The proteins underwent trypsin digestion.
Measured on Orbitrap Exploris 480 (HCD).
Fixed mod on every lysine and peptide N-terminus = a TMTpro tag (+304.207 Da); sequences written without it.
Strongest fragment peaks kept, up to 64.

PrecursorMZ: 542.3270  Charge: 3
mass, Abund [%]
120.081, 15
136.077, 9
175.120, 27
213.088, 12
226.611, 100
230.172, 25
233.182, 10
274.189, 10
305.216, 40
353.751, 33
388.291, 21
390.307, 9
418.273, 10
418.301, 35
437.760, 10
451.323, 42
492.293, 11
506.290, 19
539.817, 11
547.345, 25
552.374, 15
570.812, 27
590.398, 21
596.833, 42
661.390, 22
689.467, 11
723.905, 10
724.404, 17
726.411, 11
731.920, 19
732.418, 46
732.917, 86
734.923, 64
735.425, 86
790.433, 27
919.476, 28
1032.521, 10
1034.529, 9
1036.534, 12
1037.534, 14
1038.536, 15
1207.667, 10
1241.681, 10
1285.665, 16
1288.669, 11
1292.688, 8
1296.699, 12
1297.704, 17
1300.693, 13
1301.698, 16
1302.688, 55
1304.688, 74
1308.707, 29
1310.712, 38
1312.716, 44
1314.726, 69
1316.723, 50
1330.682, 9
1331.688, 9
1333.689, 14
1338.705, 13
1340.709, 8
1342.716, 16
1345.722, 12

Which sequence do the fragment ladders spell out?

With a charge of 3+, the precursor at m/z 542.3270 amounts to 1623.959 Da as a neutral molecule.

In the b series, reading runs from the N-terminus and begins at a proton (1.007):
b1 418.301: +417.294 = L/I with the terminal +304.21
b2 547.345: +129.044 = E
b3 661.390: +114.045 = N
b4 790.433: +129.043 = E
b5 919.476: +129.043 = E
From: last b ion; to: whole peptide (MH+ - H2O); difference: 687.48 = a gap (residues unknown)

That gives LENEE[gap 687.48]; these steps do not settle the rest. Read L as L or I.

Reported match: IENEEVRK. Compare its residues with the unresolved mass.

Gap 687.48 -> VRK(tmtpro) (687.472)
Its calculated mass is 1623.944 Da, and the precursor gives 1623.959.

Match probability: 0.99
Explained peaks: tag ion (305.216) | y3²⁺ (353.751) | a1 (390.307) | y4²⁺ (418.273) | b1 (418.301) | y1 (451.323) | y6²⁺ (539.817) | b2 (547.345) | y2-NH3 (590.398) | b3 (661.390) | y3-NH3 (689.467) | b4 (790.433) | b5 (919.476) | y7 (1207.667)